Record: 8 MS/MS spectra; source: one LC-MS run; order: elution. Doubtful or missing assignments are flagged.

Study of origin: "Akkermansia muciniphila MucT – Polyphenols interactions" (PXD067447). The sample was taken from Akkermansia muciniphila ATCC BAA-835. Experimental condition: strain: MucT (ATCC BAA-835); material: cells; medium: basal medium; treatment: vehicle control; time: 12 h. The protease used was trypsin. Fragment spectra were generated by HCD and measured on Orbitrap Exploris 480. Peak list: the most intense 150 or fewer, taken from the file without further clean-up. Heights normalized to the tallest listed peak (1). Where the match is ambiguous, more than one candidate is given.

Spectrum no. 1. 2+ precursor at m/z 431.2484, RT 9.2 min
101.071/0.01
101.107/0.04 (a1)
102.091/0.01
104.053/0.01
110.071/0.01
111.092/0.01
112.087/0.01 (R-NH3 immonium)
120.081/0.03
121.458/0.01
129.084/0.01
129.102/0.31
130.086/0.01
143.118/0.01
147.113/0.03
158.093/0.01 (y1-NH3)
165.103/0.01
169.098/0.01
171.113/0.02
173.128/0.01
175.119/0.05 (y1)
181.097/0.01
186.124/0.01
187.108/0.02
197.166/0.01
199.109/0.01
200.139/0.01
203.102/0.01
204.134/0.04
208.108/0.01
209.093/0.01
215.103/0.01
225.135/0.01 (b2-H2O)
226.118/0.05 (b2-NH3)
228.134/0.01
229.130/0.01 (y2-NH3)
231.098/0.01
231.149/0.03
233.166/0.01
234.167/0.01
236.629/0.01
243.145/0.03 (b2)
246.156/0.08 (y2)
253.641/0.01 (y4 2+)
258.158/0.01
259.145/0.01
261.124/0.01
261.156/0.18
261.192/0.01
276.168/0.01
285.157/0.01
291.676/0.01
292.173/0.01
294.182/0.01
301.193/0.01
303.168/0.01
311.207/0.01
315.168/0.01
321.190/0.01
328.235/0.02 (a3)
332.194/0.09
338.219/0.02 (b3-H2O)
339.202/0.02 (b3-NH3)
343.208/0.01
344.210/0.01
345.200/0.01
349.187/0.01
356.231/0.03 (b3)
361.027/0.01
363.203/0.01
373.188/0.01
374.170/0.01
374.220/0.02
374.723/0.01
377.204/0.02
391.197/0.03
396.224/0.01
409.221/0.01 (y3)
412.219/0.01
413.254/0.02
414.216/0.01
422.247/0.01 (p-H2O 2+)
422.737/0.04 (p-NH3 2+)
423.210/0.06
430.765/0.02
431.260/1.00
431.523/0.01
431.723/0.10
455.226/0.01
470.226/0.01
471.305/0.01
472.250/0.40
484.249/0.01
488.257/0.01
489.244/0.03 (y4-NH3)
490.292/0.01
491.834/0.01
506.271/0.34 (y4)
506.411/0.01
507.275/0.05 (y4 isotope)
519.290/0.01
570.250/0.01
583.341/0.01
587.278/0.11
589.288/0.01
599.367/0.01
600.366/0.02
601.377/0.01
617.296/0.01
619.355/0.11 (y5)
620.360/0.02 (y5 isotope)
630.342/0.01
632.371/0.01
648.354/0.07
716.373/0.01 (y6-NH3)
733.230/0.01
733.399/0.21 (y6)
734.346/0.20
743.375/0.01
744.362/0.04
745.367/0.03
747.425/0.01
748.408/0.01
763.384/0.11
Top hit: KNIPYAR (very likely, 90%)
Likely interfering peptide: KFDPEAR (2+), giving b2 (276.168), b3 (391.197), y4 (472.250), y5 (587.278), b5 (617.296), y6 (734.346)

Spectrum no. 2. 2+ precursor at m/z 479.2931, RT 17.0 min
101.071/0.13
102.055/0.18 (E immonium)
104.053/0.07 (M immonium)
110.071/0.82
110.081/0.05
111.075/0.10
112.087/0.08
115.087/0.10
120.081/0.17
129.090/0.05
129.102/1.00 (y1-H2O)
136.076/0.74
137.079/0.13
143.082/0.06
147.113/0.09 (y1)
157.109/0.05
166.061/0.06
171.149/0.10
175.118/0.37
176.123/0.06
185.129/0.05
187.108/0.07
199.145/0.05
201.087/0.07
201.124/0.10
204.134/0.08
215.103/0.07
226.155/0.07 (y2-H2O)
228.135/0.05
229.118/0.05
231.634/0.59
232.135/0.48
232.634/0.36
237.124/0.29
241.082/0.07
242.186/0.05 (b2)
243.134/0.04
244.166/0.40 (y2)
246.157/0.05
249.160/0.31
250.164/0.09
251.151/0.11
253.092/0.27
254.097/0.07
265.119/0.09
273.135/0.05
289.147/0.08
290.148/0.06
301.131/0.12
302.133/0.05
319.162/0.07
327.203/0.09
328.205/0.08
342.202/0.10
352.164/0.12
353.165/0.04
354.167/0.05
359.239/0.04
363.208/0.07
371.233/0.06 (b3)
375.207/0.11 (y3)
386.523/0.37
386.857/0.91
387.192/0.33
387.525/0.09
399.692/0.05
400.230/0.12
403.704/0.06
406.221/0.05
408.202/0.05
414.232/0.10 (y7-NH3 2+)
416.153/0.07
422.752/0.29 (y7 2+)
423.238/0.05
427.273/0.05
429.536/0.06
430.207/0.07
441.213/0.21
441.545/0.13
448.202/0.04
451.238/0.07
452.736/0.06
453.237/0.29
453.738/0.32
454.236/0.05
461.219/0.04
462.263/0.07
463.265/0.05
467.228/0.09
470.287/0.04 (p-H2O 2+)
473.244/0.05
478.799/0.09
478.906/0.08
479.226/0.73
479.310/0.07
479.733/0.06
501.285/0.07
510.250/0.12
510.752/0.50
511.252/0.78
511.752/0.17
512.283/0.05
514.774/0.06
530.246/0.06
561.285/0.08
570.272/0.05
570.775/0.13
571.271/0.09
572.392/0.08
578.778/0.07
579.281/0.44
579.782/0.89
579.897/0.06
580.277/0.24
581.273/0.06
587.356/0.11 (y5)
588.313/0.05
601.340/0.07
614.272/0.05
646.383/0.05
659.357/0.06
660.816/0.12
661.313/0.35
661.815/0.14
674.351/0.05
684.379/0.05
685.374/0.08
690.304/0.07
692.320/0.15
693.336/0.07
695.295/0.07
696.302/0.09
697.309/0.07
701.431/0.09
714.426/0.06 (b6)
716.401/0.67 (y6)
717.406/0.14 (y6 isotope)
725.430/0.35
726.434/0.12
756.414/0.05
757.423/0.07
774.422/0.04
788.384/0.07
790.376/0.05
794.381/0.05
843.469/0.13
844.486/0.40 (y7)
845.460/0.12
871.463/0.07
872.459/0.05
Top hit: IKELVMPK (very likely, 90%)

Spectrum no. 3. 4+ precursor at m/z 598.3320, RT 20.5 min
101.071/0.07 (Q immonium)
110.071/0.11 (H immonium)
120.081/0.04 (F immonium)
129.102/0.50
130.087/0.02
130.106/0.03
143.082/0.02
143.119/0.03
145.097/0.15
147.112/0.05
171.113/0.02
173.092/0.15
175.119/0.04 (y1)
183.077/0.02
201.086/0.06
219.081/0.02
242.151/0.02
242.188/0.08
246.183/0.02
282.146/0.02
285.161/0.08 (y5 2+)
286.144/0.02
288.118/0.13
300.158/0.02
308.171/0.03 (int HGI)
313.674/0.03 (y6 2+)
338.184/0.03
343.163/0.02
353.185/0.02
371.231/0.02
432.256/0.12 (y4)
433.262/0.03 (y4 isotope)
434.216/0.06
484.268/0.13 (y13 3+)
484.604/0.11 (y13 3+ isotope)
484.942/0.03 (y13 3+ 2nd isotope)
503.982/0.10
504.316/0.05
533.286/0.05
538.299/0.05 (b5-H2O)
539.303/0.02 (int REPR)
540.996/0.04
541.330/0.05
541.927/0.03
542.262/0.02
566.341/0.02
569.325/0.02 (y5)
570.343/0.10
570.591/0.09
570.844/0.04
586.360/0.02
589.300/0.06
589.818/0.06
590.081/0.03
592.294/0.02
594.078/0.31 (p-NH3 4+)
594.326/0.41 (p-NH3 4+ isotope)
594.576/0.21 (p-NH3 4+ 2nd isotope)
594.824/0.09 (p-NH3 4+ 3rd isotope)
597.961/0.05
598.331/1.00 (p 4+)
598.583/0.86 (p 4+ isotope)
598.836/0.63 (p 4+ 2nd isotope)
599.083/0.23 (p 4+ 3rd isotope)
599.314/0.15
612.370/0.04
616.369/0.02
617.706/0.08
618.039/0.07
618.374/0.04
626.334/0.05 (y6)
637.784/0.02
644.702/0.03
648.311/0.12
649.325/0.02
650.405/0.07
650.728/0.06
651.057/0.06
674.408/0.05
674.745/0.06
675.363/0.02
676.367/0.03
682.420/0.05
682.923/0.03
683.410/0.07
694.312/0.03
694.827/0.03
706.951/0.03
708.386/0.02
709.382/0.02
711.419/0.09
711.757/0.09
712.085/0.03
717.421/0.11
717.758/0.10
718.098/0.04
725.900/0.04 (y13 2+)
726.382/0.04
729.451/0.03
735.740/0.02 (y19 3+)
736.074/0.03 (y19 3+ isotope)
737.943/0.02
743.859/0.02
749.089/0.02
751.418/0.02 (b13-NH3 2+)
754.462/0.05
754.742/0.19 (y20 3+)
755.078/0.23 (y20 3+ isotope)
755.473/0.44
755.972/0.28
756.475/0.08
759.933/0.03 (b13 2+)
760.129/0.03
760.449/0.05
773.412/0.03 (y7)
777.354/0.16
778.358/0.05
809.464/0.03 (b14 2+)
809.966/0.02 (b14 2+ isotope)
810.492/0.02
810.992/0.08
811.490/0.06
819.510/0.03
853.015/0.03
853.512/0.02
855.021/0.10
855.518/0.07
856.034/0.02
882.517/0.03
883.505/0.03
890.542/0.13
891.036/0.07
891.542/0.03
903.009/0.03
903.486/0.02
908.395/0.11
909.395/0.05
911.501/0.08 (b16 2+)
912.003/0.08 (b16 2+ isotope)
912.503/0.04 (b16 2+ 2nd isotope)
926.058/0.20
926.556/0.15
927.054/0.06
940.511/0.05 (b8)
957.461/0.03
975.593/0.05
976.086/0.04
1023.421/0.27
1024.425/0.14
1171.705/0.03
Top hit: KGQEIVREPRPVEVFGHGISR (very likely, 90%)
Likely interfering peptide: TADMEDVMQR (2+), giving b2 (173.092), b3 (288.118), y3 (434.216), y4 (533.286), y5 (648.311), y6 (777.354), y7 (908.395), y8 (1023.421)

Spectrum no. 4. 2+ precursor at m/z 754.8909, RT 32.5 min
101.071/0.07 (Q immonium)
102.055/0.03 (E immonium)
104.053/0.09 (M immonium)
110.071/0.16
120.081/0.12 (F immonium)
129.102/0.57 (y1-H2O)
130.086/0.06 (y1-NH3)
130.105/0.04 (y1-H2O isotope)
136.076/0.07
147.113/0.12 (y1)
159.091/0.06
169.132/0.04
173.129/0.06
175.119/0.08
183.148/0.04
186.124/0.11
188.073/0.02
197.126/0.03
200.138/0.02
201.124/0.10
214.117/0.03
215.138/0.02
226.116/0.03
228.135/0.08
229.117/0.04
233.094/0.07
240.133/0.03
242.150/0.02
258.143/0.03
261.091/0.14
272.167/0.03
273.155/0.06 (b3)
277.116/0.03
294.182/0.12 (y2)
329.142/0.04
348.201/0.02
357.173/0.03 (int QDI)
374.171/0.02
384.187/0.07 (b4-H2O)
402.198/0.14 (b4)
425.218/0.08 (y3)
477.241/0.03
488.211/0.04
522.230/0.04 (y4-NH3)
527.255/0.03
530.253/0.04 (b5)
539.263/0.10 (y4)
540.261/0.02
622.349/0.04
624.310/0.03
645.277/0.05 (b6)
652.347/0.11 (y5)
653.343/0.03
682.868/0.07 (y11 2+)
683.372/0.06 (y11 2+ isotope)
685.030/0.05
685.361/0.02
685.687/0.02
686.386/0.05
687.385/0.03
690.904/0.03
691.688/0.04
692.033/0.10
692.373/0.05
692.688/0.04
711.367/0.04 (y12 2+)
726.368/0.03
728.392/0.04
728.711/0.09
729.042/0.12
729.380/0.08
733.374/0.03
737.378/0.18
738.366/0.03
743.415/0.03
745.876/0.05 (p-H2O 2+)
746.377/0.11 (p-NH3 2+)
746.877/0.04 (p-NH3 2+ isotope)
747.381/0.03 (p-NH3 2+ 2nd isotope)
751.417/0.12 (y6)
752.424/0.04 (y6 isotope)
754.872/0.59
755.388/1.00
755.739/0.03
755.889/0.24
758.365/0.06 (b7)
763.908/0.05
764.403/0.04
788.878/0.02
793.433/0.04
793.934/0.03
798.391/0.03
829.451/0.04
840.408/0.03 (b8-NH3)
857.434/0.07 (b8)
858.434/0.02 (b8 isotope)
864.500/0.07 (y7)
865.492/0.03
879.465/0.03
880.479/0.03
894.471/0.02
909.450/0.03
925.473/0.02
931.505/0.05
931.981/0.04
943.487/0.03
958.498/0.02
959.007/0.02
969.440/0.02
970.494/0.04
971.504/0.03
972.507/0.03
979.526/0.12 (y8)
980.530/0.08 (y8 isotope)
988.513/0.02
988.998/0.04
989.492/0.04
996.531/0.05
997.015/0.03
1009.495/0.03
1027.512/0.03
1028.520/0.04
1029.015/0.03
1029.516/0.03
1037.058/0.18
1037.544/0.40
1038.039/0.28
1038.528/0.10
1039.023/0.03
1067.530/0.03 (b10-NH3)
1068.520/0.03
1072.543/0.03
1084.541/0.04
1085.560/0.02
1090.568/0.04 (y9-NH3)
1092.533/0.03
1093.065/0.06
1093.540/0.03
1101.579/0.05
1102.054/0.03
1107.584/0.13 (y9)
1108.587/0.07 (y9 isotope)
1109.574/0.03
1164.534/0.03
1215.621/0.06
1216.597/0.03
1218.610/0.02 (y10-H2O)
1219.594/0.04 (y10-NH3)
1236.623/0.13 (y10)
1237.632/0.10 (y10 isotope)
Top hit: SGKEQDIVLNMFK (near certain, 99%)

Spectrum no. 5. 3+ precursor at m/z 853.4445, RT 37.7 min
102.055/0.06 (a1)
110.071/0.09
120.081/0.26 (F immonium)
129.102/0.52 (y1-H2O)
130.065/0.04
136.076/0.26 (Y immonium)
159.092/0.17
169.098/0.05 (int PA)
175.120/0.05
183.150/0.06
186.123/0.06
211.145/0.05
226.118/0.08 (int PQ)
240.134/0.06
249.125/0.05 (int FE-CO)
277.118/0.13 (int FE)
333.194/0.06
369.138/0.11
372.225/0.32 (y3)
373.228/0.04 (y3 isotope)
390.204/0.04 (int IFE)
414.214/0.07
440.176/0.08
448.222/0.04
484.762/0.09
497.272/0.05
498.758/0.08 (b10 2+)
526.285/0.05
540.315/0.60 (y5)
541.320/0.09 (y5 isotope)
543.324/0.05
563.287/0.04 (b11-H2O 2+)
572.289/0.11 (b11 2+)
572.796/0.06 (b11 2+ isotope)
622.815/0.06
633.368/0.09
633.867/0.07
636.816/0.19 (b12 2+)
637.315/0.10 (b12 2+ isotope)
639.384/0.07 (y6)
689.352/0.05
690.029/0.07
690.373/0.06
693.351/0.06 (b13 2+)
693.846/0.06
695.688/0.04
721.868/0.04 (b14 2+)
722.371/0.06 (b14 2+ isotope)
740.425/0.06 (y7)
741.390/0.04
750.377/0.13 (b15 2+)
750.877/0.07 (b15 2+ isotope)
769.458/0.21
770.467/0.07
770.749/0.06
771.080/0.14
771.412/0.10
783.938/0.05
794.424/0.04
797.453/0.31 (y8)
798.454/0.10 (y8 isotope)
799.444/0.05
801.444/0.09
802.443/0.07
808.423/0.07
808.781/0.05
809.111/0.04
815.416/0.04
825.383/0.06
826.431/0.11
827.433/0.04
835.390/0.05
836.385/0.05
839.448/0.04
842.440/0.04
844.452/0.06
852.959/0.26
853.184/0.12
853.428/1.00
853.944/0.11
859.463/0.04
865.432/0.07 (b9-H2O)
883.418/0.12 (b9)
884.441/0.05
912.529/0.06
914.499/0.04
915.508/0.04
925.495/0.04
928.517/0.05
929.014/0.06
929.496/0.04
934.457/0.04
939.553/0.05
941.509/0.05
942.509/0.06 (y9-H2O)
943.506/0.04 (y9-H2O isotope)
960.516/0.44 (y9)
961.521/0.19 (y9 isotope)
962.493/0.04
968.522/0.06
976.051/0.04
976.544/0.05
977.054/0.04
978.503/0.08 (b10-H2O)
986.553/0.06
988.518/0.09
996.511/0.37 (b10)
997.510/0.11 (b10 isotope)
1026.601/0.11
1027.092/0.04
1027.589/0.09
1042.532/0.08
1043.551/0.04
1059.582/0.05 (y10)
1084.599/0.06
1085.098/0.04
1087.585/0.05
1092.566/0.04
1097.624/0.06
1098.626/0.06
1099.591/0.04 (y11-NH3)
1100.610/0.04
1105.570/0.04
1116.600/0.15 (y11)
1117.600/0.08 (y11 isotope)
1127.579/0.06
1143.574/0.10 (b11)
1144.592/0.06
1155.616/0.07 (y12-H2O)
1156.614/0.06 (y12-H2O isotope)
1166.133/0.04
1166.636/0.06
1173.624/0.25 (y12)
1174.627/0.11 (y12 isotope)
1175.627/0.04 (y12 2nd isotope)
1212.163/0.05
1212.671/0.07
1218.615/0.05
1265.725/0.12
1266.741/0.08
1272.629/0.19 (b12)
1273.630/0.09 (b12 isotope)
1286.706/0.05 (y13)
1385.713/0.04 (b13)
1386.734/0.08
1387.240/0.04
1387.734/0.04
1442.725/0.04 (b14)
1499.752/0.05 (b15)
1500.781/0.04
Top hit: EGDLRSPAGIFELGGVYGTVPAPQK (near certain, 99%)

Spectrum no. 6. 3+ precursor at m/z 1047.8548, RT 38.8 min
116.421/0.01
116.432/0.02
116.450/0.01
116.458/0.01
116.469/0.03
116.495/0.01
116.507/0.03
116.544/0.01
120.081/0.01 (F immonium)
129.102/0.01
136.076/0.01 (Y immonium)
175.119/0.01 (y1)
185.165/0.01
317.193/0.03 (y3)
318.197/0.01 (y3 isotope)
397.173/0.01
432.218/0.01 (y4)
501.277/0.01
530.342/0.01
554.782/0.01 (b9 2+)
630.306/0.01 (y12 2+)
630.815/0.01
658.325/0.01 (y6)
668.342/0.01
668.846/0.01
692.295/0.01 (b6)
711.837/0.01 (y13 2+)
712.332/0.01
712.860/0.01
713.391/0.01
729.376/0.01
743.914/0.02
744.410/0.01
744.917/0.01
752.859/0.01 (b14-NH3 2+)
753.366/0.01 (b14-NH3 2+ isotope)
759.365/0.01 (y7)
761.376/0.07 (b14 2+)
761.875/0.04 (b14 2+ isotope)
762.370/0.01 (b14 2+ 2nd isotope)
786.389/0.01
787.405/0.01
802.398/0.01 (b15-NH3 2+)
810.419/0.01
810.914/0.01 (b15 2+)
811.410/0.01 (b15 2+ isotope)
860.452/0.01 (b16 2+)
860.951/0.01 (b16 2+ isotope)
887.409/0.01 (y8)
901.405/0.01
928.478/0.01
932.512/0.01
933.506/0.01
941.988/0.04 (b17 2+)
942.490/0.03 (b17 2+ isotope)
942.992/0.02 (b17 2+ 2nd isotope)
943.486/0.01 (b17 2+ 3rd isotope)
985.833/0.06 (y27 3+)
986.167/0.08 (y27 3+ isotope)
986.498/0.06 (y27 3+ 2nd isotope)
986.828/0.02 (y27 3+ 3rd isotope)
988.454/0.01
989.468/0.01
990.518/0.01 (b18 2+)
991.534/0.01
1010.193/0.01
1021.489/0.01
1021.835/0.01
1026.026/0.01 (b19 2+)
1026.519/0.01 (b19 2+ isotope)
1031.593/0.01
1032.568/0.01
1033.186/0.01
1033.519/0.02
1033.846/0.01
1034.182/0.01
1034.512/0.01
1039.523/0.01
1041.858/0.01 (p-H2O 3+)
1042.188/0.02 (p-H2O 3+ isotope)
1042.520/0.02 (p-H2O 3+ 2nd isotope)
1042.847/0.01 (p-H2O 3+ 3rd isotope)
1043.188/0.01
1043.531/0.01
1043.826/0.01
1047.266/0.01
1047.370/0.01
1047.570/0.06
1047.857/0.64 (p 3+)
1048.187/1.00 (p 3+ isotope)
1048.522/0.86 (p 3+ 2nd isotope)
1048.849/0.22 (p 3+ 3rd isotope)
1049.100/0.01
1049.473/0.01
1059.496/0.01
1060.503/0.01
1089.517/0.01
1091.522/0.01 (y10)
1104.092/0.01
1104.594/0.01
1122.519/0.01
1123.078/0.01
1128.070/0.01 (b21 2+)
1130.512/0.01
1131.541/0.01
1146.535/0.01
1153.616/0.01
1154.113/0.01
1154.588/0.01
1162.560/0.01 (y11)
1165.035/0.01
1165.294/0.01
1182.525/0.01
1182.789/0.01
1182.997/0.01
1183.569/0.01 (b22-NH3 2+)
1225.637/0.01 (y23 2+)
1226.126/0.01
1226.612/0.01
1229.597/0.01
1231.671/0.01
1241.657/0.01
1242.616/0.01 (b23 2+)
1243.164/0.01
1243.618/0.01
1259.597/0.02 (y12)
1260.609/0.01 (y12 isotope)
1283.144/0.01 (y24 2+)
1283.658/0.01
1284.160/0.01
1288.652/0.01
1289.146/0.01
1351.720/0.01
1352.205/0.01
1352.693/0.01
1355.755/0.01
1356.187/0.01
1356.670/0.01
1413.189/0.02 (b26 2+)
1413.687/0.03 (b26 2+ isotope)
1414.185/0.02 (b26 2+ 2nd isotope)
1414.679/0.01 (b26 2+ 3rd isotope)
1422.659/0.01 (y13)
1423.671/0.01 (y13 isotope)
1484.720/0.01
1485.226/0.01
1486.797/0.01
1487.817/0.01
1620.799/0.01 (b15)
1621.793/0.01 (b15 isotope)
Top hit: ADFSRDFLRAGGLDVVYPAGFQTPEDAAR (near certain, 99%)

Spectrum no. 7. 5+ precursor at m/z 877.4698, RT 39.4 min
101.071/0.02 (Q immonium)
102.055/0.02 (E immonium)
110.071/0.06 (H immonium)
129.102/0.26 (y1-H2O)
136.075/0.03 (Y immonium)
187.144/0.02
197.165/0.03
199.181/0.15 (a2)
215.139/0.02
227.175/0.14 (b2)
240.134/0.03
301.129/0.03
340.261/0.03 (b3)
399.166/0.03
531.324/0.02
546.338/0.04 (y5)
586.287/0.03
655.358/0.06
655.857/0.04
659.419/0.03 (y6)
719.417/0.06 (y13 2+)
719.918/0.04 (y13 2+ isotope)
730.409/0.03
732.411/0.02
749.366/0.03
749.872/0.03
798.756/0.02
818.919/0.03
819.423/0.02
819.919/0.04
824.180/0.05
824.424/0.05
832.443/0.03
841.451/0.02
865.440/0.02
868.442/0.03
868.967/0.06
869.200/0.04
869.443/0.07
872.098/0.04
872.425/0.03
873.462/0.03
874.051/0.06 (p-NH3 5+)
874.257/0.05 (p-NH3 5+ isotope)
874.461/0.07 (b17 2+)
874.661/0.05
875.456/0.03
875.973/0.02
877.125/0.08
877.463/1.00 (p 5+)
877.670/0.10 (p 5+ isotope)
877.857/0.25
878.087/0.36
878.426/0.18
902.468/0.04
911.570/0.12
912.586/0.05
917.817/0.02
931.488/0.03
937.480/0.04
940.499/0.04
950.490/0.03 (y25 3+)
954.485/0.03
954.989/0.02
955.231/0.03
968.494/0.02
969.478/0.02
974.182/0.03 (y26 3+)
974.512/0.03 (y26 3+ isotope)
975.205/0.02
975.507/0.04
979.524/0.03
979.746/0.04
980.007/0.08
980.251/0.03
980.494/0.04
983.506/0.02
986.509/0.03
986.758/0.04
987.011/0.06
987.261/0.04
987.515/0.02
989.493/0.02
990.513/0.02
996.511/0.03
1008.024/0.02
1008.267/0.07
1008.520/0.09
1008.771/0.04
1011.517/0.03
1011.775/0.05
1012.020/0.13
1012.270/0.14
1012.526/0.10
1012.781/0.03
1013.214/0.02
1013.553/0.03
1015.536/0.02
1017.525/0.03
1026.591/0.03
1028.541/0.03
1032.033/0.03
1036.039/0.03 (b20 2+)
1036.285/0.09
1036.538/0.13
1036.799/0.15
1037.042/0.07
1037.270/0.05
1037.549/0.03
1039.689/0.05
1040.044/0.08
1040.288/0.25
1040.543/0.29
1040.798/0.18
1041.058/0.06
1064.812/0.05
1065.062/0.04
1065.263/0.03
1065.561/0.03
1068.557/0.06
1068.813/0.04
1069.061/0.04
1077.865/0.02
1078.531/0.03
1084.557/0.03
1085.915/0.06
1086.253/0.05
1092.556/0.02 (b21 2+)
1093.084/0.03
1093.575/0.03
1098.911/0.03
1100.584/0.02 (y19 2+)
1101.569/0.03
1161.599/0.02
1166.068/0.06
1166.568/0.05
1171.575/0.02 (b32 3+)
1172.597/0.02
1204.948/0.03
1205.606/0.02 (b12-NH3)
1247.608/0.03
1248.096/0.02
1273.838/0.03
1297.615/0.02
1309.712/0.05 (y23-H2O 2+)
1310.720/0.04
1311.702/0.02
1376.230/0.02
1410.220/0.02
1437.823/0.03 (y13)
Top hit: ILLTGQATHADTIQAVNDAHIDNYLEKPWDPAVLLATARK (very likely, 85%)

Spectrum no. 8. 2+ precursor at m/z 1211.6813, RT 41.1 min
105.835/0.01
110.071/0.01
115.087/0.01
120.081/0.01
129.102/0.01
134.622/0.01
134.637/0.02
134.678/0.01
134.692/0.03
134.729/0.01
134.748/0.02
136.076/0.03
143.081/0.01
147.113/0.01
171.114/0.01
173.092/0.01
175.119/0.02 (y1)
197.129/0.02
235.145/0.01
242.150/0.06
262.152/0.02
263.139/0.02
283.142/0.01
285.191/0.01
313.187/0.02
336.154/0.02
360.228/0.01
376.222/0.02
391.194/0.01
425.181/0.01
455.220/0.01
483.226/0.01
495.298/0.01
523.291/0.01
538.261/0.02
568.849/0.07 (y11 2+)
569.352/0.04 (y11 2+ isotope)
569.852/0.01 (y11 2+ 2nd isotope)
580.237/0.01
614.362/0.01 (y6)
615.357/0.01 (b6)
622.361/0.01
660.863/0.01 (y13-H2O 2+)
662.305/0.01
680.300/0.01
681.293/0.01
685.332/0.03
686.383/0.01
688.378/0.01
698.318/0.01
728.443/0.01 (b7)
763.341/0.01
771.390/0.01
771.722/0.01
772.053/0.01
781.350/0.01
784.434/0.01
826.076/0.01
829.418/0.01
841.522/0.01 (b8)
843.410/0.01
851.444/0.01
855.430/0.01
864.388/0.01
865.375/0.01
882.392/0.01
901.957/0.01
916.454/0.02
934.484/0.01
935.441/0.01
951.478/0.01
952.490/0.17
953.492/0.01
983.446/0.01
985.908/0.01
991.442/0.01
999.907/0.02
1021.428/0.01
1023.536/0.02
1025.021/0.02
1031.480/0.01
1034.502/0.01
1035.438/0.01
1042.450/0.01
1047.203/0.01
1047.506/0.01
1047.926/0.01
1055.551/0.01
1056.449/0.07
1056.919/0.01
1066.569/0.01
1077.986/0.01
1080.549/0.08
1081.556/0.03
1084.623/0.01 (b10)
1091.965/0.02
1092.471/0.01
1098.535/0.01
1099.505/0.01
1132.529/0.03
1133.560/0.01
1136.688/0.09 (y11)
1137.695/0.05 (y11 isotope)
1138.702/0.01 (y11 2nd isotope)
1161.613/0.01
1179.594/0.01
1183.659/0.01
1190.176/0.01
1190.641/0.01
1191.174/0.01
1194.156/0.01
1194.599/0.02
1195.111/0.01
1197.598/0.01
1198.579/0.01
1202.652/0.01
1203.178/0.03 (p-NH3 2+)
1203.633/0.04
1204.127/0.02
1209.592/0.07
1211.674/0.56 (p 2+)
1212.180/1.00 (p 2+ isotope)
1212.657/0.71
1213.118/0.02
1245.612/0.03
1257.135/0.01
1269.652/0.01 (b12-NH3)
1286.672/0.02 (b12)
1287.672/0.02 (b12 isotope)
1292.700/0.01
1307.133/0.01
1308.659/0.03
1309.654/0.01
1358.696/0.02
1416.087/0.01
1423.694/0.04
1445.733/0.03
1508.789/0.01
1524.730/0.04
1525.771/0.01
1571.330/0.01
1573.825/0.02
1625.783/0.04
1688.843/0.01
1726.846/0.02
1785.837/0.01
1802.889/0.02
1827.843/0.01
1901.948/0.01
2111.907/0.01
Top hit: LLSMGLLINESDPVAVRGPLATR (toss-up, 60%)
Likely interfering peptide: TAYFNTTTTDVEGAPGLFFESR (2+), giving b2 (173.092), y2 (262.152), b3 (336.154), y3 (391.194), b4 (483.226), y4 (538.261), y5 (685.332), b6 (698.318), y8 (952.490), y10 (1080.549), y11 (1209.592), y12 (1308.659), y13 (1423.694), y14 (1524.730), y15 (1625.783)